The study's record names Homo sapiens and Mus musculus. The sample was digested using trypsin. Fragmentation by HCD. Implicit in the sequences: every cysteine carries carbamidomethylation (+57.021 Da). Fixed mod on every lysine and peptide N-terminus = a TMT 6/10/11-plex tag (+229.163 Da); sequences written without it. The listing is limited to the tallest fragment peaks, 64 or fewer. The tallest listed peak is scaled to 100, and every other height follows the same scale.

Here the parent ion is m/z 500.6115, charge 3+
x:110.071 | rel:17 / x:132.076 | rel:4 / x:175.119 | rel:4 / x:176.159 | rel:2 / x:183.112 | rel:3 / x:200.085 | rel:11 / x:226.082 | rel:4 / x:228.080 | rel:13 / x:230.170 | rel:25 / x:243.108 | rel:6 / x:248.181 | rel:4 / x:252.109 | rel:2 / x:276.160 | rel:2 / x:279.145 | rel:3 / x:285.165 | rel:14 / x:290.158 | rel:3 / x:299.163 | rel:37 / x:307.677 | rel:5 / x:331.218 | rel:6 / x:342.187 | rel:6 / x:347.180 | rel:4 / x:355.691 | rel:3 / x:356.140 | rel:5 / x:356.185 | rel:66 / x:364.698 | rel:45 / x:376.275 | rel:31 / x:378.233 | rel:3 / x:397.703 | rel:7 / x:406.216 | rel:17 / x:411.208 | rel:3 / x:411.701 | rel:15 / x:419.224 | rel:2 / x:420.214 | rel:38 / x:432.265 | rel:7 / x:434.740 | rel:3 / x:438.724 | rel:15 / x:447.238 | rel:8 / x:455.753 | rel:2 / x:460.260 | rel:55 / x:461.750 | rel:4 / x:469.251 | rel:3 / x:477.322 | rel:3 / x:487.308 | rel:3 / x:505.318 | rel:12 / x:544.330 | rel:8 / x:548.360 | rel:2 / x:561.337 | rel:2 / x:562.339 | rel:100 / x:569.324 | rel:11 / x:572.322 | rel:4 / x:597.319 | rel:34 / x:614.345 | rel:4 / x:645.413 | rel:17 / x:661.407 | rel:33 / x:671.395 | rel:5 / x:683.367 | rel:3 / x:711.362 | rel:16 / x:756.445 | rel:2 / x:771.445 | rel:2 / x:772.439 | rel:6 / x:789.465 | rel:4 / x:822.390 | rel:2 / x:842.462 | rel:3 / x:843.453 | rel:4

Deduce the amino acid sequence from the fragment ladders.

The precursor m/z of 500.6115 at charge 3+ translates to a neutral mass of 1498.813 Da.

y series, read from the C-terminus, beginning at water plus a proton (19.018):
y1 376.275: +357.257 = K(+229.16)
y2 505.318: +129.043 = E
y3 562.339: +57.021 = G
y4 661.407: +99.068 = V
y5 789.465: +128.058 = Q
Last y -> MH+ (whole peptide): 710.35 = a gap, left open

b series, read from the N-terminus, starting from a proton (1.007):
b1 331.218: +330.211 = T with the terminal +229.16
b2 460.260: +129.042 = E
b3 597.319: +137.059 = H
b4 711.362: +114.043 = N

The matching sequence is TEHNQVGEK, which has a calculated mass of 1498.815 Da.

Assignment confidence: very high
Matched peaks: 376.275 [y1], 505.318 [y2], 562.339 [y3], 661.407 [y4], 789.465 [y5], 331.218 [b1], 460.260 [b2], 597.319 [b3], 299.163 [b3++], 711.362 [b4], 356.185 [b4++], 420.214 [b5++], 487.308 [y2-H2O], 544.330 [y3-H2O], 772.439 [y5-NH3], 290.158 [b3-H2O++], 347.180 [b4-H2O++], 822.390 [b5-NH3], 411.208 [b5-H2O++], 411.701 [b5-NH3++], 432.265 [a2], 569.324 [a3], 683.367 [a4], 243.108 [NQ internal], 252.109 [HN internal], 110.071 [Imm-H], 230.170 [whole tag]